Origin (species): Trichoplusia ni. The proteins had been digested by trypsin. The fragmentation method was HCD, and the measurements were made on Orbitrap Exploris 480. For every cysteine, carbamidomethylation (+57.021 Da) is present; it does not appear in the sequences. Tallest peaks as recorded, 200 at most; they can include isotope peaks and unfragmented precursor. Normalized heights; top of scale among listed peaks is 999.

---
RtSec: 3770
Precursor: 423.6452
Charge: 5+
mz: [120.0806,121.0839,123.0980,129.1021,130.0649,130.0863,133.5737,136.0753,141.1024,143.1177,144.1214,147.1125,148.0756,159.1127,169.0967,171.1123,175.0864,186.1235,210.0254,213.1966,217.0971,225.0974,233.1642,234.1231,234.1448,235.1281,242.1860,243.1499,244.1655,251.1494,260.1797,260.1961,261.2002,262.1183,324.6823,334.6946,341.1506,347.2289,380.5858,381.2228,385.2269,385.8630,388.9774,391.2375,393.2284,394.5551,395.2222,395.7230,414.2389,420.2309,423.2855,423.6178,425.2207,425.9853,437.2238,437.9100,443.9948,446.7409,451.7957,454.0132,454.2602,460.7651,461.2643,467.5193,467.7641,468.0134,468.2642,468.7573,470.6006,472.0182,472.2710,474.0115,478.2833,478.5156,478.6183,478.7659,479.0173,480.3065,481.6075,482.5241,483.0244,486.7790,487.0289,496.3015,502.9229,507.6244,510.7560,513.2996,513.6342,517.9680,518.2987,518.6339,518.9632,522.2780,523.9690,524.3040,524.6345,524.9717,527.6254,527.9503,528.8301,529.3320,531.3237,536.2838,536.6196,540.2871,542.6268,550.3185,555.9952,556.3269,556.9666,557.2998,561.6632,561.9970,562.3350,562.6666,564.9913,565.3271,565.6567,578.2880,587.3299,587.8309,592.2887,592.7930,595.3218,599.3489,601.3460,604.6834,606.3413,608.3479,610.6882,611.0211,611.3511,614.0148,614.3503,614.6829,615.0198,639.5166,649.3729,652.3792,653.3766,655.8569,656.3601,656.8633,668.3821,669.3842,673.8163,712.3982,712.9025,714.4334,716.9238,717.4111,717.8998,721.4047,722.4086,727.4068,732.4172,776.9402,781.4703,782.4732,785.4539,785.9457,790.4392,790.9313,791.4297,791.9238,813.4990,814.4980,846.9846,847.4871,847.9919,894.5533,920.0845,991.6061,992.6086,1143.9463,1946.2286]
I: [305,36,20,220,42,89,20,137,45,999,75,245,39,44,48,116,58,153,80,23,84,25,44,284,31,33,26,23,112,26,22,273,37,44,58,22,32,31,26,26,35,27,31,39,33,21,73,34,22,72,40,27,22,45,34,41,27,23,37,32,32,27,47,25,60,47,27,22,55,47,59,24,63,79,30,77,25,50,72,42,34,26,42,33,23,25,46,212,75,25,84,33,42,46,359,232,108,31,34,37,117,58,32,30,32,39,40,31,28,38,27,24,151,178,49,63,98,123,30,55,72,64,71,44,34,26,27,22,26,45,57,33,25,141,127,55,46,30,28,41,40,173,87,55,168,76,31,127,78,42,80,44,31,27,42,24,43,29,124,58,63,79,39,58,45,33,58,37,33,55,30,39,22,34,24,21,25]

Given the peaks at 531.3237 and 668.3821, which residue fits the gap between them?
A residue mass of 137.0589, that of histidine (H), matches the observed gap of 137.0584.

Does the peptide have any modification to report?
Modifications to report: none.

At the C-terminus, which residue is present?
Lysine (K)

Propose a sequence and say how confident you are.
GLNFLHSRTPPIIHRDLK
Probability correct: 99%

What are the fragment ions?
147.1125 → y1
260.1961 → y2
531.3237 → y4
668.3821 → y5
334.6946 → y5++
781.4703 → y6
391.2375 → y6++
894.5533 → y7
991.6061 → y8
496.3015 → y8++
716.9238 → y12++
478.2833 → y12+++
785.4539 → y13++
523.9690 → y13+++
561.6632 → y14+++
610.6882 → y15+++
171.1123 → b2
129.1021 → y1-H2O
130.0863 → y1-NH3
242.1860 → y2-H2O
776.9402 → y13-NH3++
143.1177 → a2
522.2780 → internal-IHRD
732.4172 → internal-PIIHRD
120.0806 → immonium F
121.0839 → immonium F isotope
144.1214 → a2 isotope
261.2002 → y2 isotope
478.6183 → y12+++ isotope
524.3040 → y13+++ isotope
524.6345 → y13+++ 2nd isotope
524.9717 → y13+++ 3rd isotope
561.9970 → y14+++ isotope
562.3350 → y14+++ 2nd isotope
562.6666 → y14+++ 3rd isotope
611.0211 → y15+++ isotope
611.3511 → y15+++ 2nd isotope
669.3842 → y5 isotope
782.4732 → y6 isotope
992.6086 → y8 isotope

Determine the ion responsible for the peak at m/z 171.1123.
The ion b2 accounts for m/z 171.1123: the first 2 residues (GL), charge 1+.

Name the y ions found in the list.
y1, y2, y4, y5, y6, y7, y8, y12, y13, y14 and y15.

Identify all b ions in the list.
b2.

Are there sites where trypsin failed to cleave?
The peptide has 2, after R8 and R15.